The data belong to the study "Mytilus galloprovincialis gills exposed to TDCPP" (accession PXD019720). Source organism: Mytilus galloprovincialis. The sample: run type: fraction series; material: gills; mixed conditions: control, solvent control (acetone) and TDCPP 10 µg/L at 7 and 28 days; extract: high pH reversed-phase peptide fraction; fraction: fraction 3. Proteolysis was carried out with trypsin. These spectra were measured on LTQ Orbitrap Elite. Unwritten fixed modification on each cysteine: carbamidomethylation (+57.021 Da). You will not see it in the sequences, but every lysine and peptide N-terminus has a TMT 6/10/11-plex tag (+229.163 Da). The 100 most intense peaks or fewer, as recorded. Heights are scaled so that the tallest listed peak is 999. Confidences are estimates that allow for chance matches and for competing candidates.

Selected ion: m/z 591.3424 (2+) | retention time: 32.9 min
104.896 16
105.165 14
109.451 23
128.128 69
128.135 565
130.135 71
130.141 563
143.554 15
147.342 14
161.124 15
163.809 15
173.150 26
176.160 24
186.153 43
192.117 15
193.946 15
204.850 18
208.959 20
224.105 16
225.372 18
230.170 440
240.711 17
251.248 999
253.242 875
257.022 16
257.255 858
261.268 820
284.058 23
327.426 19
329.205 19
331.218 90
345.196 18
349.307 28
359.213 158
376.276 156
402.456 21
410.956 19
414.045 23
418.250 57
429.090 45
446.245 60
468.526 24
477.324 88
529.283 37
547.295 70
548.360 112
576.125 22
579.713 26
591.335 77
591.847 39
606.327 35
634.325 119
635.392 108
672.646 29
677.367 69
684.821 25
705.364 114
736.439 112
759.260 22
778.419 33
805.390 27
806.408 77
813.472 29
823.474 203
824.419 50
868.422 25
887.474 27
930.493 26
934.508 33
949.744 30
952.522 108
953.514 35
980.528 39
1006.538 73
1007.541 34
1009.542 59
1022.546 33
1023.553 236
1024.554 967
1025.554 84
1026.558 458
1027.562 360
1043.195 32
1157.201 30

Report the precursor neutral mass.
1180.670 Da, calculated as (m/z − 1.00728) × 2.

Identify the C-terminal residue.
K, that is, lysine.

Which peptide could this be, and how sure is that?
#1 ESTSATK	0.99

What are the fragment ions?
376.28: y1
477.32: y2
548.36: y3
635.39: y4
736.44: y5
823.47: y6
359.21: b1
446.25: b2
547.30: b3
634.33: b4
705.36: b5
806.41: b6
529.28: b3-H2O
331.22: a1
418.25: a2
606.33: a4
677.37: a5
778.42: a6
230.17: whole tag
128.13: reporter ion
128.14: reporter ion
130.14: reporter ion
130.14: reporter ion

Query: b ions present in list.
b1, b2, b3, b4, b5 and b6.

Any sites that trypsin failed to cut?
None were missed.

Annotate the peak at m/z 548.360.
At m/z 548.360 the ion is y3, which denotes the last 3 residues (ATK), charge 1+.